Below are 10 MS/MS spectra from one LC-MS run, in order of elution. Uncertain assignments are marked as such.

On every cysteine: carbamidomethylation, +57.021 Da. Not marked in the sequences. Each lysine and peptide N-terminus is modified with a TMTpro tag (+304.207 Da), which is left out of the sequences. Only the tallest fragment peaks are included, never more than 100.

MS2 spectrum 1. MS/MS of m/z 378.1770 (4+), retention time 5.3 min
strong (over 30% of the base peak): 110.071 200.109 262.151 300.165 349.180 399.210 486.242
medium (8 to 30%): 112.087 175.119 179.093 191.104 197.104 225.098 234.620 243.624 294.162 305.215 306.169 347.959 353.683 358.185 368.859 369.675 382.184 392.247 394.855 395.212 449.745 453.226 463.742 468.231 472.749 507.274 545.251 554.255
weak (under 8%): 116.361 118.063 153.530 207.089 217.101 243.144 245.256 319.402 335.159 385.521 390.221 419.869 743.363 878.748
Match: SDRGS[+79.9663]HSHSR
Posterior probability: 99%
Next best: n/a
Precursor mass error: -1.1 ppm
Cleavages seen: 6 of 9
Organism: Homo sapiens
Neutral mass: 1508.679 Da
Order not fixed by the main ion series: R3-H6
Identified fragments: immonium H at 110.071 | immonium R-NH3 at 112.087 | y1 at 175.119 | y3-H2O 2+ at 191.104 | int HS-CO at 197.104 | y3 2+ at 200.109 | int HS-H2O at 207.089 | int HS at 225.098 | y4-H2O 2+ at 234.620 | y4 2+ at 243.624 | y2 at 262.151 | whole tag at 305.215 | parent-H3PO4 4+ at 353.683 | y3-NH3 at 382.184 | b1 at 392.247 | b5-H3PO4 2+ at 395.212 | y3 at 399.210 | y8-H3PO4 2+ at 453.226 | b6-H3PO4 2+ at 463.742 | y4-H2O at 468.231 | y4 at 486.242 | b2 at 507.274

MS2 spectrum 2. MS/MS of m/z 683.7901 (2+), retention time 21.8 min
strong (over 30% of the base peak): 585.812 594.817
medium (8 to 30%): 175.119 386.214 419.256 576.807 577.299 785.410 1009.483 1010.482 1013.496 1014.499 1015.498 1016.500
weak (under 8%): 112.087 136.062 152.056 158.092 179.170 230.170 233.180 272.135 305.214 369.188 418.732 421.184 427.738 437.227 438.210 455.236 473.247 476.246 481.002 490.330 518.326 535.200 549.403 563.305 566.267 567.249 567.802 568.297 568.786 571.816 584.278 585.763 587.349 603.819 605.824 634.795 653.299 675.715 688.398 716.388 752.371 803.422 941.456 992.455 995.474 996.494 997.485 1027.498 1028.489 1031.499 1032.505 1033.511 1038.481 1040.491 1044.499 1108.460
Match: NVS[+79.9663]ES[+79.9663]PNR
Posterior probability: 99%
Next best: n/a
Precursor mass error: +0.4 ppm
Cleavages seen: 4 of 7
Organism: Homo sapiens
Neutral mass: 1365.566 Da
Order not fixed by the main ion series: S3-S5, P6-N7
Identified fragments: immonium R-NH3 at 112.087 | y1-NH3 at 158.092 | y1 at 175.119 | y2-NH3 at 272.135 | whole tag at 305.214 | y3-NH3 at 369.188 | y3 at 386.214 | b1 at 419.256 | y4-H3PO4 at 455.236 | a2 at 490.330 | b2 at 518.326 | y4-H2O at 535.200 | y5-H3PO4 at 584.278 | b3-H3PO4 at 587.349 | parent-H3PO4 2+ at 634.795 | b4-H3PO4 at 716.388

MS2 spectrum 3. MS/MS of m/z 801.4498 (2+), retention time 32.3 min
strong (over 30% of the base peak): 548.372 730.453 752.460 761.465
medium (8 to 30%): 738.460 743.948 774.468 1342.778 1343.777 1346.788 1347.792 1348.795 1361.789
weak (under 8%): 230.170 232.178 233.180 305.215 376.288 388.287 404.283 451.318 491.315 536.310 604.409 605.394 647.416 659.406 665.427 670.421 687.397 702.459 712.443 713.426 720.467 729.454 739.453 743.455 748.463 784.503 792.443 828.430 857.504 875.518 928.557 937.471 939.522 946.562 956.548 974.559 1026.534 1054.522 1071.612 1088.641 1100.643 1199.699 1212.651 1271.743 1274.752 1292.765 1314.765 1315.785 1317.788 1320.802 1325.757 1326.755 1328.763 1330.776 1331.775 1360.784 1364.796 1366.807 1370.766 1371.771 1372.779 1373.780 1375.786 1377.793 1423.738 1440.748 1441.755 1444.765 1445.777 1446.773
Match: VSRT[+79.9663]PEPK
Posterior probability: 99%
Next best: n/a
Precursor mass error: +1.0 ppm
Cleavages seen: 6 of 7
Organism: Homo sapiens
Neutral mass: 1600.885 Da
Order not fixed by the main ion series: P5-E6
Identified fragments: whole tag at 305.215 | a1 at 376.288 | b1 at 404.283 | y1 at 451.318 | b2 at 491.315 | y2 at 548.372 | b3 at 647.416 | y3-H2O at 659.406 | b4-H3PO4 at 730.453 | parent-H3PO4 2+ at 752.460 | y4 at 774.468 | parent-H2O 2+ at 792.443 | b4 at 828.430 | y5-H3PO4 at 857.504 | y5-H2O at 937.471 | b6-H3PO4 at 956.548 | a6 at 1026.534 | b6 at 1054.522 | y7-H3PO4 at 1100.643

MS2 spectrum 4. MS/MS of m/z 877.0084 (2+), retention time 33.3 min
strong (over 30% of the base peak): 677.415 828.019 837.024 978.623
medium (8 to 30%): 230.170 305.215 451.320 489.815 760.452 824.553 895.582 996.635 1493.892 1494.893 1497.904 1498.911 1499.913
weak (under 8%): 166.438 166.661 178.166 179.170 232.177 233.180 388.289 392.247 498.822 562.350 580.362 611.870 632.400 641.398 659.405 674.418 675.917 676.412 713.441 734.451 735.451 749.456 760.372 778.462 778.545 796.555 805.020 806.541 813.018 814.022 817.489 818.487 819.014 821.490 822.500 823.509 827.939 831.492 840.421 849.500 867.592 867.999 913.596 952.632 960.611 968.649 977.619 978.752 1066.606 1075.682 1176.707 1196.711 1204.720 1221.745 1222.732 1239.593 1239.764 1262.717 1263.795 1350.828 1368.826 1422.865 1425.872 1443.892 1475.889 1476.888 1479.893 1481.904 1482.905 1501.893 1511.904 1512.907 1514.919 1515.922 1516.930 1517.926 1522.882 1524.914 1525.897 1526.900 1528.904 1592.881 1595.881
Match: SKAT[+79.9663]PEK
Posterior probability: 99%
Next best: n/a
Precursor mass error: +1.0 ppm
Cleavages seen: 6 of 6
Organism: Homo sapiens
Neutral mass: 1752.002 Da
Order not fixed by the main ion series: none
Identified fragments: whole tag at 305.215 | b1 at 392.247 | y1 at 451.320 | b4-H3PO4 2+ at 489.815 | y2-H2O at 562.350 | y2 at 580.362 | y6-H3PO4 2+ at 632.400 | y3-H2O at 659.405 | y3 at 677.415 | y4-H3PO4 at 760.452 | a2 at 796.555 | b2-H2O at 806.541 | b2 at 824.553 | parent-H3PO4 2+ at 828.019 | y5-H3PO4 at 831.492 | y4-H2O at 840.421 | a3 at 867.592 | parent-H2O 2+ at 867.999 | b3 at 895.582 | b4-H3PO4 at 978.623 | b5-H3PO4 at 1075.682 | b6-H3PO4 at 1204.720 | y6-H3PO4 at 1263.795

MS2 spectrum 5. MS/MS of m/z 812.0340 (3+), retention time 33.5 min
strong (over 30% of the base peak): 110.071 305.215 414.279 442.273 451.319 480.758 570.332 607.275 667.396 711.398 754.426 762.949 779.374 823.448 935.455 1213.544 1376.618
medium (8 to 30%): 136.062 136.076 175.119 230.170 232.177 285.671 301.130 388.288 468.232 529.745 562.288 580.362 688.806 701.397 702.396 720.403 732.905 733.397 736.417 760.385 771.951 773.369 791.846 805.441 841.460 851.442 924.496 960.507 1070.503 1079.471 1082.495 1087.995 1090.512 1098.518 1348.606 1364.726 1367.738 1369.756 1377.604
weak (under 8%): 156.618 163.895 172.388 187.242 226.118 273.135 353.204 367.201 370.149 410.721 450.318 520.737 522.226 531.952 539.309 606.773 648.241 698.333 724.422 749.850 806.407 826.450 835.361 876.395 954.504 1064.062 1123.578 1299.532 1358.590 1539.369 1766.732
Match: HQYSDYDYHS[+79.9663]SSEK
Posterior probability: 98%
Next best: n/a
Precursor mass error: +1.2 ppm
Cleavages seen: 12 of 13
Organism: Homo sapiens
Neutral mass: 2433.080 Da
Order not fixed by the main ion series: H9-S10
Identified fragments: immonium H at 110.071 | immonium Y at 136.076 | int YH-CO at 273.135 | b2 2+ at 285.671 | int YH at 301.130 | whole tag at 305.215 | b3 2+ at 367.201 | b4 2+ at 410.721 | a1 at 414.279 | b1 at 442.273 | y1 at 451.319 | b5 2+ at 468.232 | y6-H3PO4 2+ at 480.758 | y6-H2O 2+ at 520.737 | y6 2+ at 529.745 | y7-H3PO4 2+ at 562.288 | b2 at 570.332 | y2 at 580.362 | b7 2+ at 607.275 | y3 at 667.396 | b8 2+ at 688.806 | b3 at 733.397 | y4-H2O at 736.417 | y4 at 754.426 | parent-H3PO4 3+ at 779.374 | b10-H3PO4 2+ at 791.846 | y5-H3PO4 at 823.448 | b11-H3PO4 2+ at 835.361 | b5 at 935.455 | y6-H3PO4 at 960.507 | b6 at 1098.518 | y7-H3PO4 at 1123.578 | b7 at 1213.544 | a8 at 1348.606 | b8-H2O at 1358.590 | b8 at 1376.618

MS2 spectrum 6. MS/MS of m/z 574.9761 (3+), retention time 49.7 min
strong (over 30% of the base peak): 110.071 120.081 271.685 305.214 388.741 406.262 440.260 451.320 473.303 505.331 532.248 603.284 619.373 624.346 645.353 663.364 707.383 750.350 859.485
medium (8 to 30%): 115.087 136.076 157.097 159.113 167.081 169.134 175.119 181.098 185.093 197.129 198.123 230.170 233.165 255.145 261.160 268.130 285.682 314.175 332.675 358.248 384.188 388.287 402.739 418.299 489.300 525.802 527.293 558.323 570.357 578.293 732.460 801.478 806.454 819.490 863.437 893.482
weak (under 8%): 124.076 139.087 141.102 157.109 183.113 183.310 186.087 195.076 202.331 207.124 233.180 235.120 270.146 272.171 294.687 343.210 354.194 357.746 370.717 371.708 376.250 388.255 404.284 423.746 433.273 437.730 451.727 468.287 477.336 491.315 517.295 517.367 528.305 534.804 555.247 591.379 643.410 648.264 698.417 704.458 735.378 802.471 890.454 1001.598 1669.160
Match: TVNLSVT[+79.9663]PSPAPR
Posterior probability: 99%
Next best: n/a
Precursor mass error: +1.6 ppm
Cleavages seen: 11 of 12
Organism: Homo sapiens
Neutral mass: 1721.906 Da
Order not fixed by the main ion series: V6-T7
Identified fragments: y1-H2O at 157.109 | y1 at 175.119 | y2-NH3 at 255.145 | y2 at 272.171 | whole tag at 305.214 | y3 at 343.210 | y7-H3PO4 2+ at 354.194 | b1 at 406.262 | y4 at 440.260 | a2 at 477.336 | b2 at 505.331 | y5 at 527.293 | a3 at 591.379 | b3 at 619.373 | y6 at 624.346 | a4 at 704.458 | y7-H3PO4 at 707.383 | b4 at 732.460 | b5-H2O at 801.478 | y8-H3PO4 at 806.454 | b5 at 819.490 | y9-H3PO4 at 893.482 | b7-H3PO4 at 1001.598

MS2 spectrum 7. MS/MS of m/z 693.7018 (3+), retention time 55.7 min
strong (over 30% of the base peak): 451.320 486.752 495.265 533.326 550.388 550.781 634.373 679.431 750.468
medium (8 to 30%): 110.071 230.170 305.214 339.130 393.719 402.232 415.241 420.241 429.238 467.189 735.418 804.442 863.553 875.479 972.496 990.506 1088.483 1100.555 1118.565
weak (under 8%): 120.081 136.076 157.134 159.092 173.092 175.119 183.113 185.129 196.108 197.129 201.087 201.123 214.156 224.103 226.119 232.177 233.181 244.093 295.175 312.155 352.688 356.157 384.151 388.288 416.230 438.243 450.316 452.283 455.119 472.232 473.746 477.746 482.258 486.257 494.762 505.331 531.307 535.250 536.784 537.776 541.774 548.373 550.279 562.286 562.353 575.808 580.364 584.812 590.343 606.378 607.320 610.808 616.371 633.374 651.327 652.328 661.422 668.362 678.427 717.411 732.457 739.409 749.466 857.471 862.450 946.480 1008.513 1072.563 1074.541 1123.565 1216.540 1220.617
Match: DITTS[+79.9663]ADQIAEVK
Posterior probability: 98%
Next best: n/a
Precursor mass error: +2.0 ppm
Cleavages seen: 10 of 12
Organism: Homo sapiens
Neutral mass: 2078.084 Da
Order not fixed by the main ion series: S5-D7
Identified fragments: int IA-CO at 157.134 | int AE-CO at 173.092 | int IA at 185.129 | int AE at 201.087 | int DQ at 244.093 | whole tag at 305.214 | b1 at 420.241 | y1 at 451.320 | int TS[+79.9663]AD at 455.119 | a2 at 505.331 | b2 at 533.326 | y2 at 550.388 | a3 at 606.378 | b3 at 634.373 | y3-H2O at 661.422 | y3 at 679.431 | b4-H2O at 717.411 | y4-H2O at 732.457 | b4 at 735.418 | y4 at 750.468 | b5-H3PO4 at 804.442 | y5 at 863.553 | b6-H3PO4 at 875.479 | b7-H3PO4 at 990.506 | b7 at 1088.483 | b8-H3PO4 at 1118.565 | b8 at 1216.540

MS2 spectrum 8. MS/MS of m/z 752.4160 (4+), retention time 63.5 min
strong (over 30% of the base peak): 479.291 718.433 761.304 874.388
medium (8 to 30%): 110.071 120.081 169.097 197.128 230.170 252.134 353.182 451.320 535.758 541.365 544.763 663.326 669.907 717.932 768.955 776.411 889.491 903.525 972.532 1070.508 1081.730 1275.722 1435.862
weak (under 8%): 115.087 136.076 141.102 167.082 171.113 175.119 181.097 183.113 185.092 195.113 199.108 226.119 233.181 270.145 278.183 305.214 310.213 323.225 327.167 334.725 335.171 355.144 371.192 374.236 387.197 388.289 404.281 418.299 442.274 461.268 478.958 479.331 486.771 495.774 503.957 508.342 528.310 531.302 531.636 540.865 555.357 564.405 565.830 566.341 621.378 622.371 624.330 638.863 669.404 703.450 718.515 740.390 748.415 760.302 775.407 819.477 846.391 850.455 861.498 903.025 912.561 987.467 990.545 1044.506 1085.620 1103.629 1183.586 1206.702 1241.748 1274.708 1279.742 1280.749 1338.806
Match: S[+79.9663]SSDLITLPATTPPCPTKK
Posterior probability: 45%
Next best: SS[+79.9663]SDLITLPATTPPCPTKK 35%; SSS[+79.9663]DLITLPATTPPCPTKK 15%
Localization is not certain.
Organism: Homo sapiens
Neutral mass: 3005.635 Da
Identified fragments (best match): int PA-CO at 141.102 | int PA at 169.097 | int TP-CO at 171.113 | int TP-H2O at 181.097 | int PP at 195.113 | int TP at 199.108 | int PAT-H2O at 252.134 | int PAT at 270.145 | whole tag at 305.214 | int PPC at 355.144 | int PATT at 371.192 | y1 at 451.320 | b2-H3PO4 at 461.268 | y7 3+ at 479.291 | y4 2+ at 541.365 | y5 2+ at 621.378 | b4-H3PO4 at 663.326 | y6 2+ at 669.907 | y7 2+ at 718.433 | b4 at 761.304 | y8 2+ at 768.955 | b5-H3PO4 at 776.411 | y9 2+ at 819.477 | a5 at 846.391 | b5 at 874.388 | b6-H3PO4 at 889.491 | y11 2+ at 903.525 | b6 at 987.467 | b7-H3PO4 at 990.545 | b7-H2O at 1070.508 | y4 at 1081.730 | b8-H3PO4 at 1103.629 | b8-H2O at 1183.586 | y5 at 1241.748 | y6 at 1338.806 | y7 at 1435.862

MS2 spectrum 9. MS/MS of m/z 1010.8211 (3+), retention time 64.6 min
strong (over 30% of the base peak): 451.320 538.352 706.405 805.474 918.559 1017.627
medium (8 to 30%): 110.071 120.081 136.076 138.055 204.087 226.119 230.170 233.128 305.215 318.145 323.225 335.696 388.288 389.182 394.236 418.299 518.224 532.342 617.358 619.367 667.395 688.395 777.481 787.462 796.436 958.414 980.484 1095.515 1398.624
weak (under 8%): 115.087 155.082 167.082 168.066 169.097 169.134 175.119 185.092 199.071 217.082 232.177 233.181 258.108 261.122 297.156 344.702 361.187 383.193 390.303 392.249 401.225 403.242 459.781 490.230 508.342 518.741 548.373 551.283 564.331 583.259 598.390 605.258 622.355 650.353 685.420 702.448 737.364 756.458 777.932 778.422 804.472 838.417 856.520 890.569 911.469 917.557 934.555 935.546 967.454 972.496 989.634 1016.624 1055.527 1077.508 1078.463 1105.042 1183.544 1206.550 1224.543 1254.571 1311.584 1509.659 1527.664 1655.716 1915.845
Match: LNSSVLVPYGAESSEDS[+79.9663]DEESK
Posterior probability: 99%
Next best: n/a
Precursor mass error: +5.4 ppm
Cleavages seen: 12 of 21
Organism: Homo sapiens
Neutral mass: 3029.441 Da
Order not fixed by the main ion series: P8-D16
Identified fragments: immonium Y at 136.076 | int ES-H2O at 199.071 | int ES at 217.082 | int PY-CO at 233.128 | int GAE at 258.108 | int PY at 261.122 | whole tag at 305.215 | int PYG at 318.145 | int PYGA at 389.182 | a1 at 390.303 | b1 at 418.299 | y1 at 451.320 | int PYGAE at 518.224 | b2 at 532.342 | y2 at 538.352 | int PYGAES at 605.258 | y3 at 667.395 | b4-H2O at 688.395 | b4 at 706.405 | a5 at 777.481 | y4-H2O at 778.422 | b5-H2O at 787.462 | y4 at 796.436 | b5 at 805.474 | a6 at 890.569 | y5 at 911.469 | b6 at 918.559 | y15-H3PO4 2+ at 958.414 | y6-H3PO4 at 980.484 | a7 at 989.634 | b7 at 1017.627 | y6 at 1078.463 | y7-H3PO4 at 1095.515 | y9-H3PO4 at 1311.584 | y10-H3PO4 at 1398.624 | y11-H3PO4 at 1527.664 | y13-H3PO4 at 1655.716 | y15-H3PO4 at 1915.845

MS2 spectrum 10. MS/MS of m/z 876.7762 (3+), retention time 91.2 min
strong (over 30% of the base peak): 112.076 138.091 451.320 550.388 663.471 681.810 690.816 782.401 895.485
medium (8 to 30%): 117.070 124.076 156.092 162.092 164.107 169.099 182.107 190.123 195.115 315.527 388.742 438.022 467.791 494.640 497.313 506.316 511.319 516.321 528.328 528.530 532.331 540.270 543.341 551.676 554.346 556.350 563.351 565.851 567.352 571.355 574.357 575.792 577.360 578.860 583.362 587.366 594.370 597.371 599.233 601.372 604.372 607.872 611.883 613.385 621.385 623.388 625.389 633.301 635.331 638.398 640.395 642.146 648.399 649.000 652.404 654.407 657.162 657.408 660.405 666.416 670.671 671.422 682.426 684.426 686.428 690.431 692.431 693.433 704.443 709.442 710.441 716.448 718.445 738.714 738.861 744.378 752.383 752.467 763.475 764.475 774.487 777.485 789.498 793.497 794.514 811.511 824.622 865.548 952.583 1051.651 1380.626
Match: DGGTFIS[+79.9663]DADDVVSAMIVK
Posterior probability: 99%
Next best: n/a
Precursor mass error: +0.6 ppm
Cleavages seen: 10 of 18
Organism: Homo sapiens
Neutral mass: 2627.307 Da
Order not fixed by the main ion series: D1-T4, S7-V12
Identified fragments: y1 at 451.320 | y6-H2O 2+ at 467.791 | y2 at 550.388 | y8-NH3 2+ at 567.352 | b4 at 635.331 | y3 at 663.471 | y4-NH3 at 777.485 | b5 at 782.401 | y4 at 794.514 | y5 at 865.548 | b6 at 895.485 | y6 at 952.583 | y7 at 1051.651 | b11-H3PO4 at 1380.626

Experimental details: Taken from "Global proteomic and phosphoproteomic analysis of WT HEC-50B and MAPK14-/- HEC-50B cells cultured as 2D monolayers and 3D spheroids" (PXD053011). Sample: Homo sapiens. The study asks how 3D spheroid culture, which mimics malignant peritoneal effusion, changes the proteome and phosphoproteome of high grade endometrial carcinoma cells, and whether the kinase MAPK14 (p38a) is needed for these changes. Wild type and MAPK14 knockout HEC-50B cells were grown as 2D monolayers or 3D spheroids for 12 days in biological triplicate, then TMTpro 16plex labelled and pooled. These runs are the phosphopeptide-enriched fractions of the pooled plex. Experimental condition: strain: HEC-50B; material: cells; time: 12 days culture; extract: phosphopeptides (Fe-NTA enrichment); mixed conditions: wild type and MAPK14 knockout, 2D monolayer and 3D spheroid; fraction: 2. The proteins were cleaved with trypsin. Measured on Orbitrap Exploris 480 (HCD).